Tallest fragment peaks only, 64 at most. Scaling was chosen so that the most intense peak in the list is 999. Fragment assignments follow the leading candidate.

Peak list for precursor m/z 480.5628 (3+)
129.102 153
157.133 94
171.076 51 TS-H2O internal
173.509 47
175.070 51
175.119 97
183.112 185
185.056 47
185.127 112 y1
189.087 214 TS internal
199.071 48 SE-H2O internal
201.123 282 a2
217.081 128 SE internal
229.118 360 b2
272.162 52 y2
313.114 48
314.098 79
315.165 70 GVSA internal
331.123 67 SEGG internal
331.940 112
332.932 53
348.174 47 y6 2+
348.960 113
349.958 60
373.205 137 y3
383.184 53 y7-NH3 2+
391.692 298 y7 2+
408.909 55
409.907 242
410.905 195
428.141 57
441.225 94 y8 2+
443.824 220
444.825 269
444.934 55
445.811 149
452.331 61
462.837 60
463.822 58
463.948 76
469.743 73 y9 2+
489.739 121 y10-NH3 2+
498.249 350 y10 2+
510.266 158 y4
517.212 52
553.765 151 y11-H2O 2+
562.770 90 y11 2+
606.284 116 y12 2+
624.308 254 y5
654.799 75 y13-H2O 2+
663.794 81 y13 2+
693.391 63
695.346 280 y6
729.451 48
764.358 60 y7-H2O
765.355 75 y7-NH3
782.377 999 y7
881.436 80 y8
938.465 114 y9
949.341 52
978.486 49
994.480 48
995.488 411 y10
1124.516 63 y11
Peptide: IDSEGGVSANHTSR[Label:13C(6)15N(4)]
Posterior probability: 0.99
Molecular formula: C50[13C]6H92N16[15N]4O24 | Precursor error: -0.7 ppm | Matched intensity: 65% | Cleavages seen: 13 of 13 | Taxon: Homo sapiens | Precursor neutral mass: 1438.667 Da

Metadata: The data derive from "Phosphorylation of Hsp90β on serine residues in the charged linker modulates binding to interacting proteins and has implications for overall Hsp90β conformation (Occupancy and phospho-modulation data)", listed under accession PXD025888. The sample was taken from Homo sapiens. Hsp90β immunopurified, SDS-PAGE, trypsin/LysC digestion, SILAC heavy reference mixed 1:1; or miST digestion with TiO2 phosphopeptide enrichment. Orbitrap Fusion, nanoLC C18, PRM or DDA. The instrument was Orbitrap Fusion.